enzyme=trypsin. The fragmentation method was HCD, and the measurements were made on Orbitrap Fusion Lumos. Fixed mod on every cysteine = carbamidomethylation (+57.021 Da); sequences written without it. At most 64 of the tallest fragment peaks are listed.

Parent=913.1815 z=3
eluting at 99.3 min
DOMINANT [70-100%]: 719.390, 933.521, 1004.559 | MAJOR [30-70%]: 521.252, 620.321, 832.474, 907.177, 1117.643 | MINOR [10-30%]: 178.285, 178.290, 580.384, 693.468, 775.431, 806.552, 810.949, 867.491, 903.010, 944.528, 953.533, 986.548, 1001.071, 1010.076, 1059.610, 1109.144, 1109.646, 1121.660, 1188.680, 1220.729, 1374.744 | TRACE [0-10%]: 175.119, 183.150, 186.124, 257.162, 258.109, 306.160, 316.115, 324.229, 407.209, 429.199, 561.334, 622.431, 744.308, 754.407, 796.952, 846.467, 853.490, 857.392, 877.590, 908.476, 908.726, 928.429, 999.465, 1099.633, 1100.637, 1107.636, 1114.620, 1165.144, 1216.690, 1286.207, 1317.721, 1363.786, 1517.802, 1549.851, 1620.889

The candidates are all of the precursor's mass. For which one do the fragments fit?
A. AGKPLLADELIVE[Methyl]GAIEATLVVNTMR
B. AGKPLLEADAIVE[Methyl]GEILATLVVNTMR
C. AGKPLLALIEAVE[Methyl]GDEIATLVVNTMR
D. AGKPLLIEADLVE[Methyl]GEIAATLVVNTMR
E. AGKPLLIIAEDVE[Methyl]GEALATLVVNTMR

E (AGKPLLIIAEDVE[Methyl]GEALATLVVNTMR).

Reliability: 0.90
Assignments: {"y1": 175.119, "y2": 306.160, "y3": 407.209, "y4": 521.252, "y5": 620.321, "y6": 719.390, "y7": 832.474, "y8": 933.521, "y9": 1004.559, "y10": 1117.643, "y11": 1188.680, "y12": 1317.721, "y13": 1374.744, "y14": 1517.802, "b3": 257.162, "b6": 580.384, "b7": 693.468, "b8": 806.552, "b9": 877.590, "b11": 1121.660, "b11++": 561.334, "b12": 1220.729, "b13": 1363.786, "b15": 1549.851, "b15++": 775.431, "b16": 1620.889, "b16++": 810.949, "b17++": 867.491, "b18++": 903.010, "b19++": 953.533, "b20++": 1010.076, "b21++": 1059.610, "b22++": 1109.144, "b24++": 1216.690, "y9-H2O": 986.548, "y10-H2O": 1099.633, "b19-H2O++": 944.528, "b20-H2O++": 1001.071, "b22-NH3++": 1100.637, "precursor-H2O+++": 907.177, "internal GK": 186.124, "internal GEA": 258.109, "internal AED": 316.115, "internal PLL": 324.229, "internal IAED": 429.199, "b22++ M+1": 1109.646}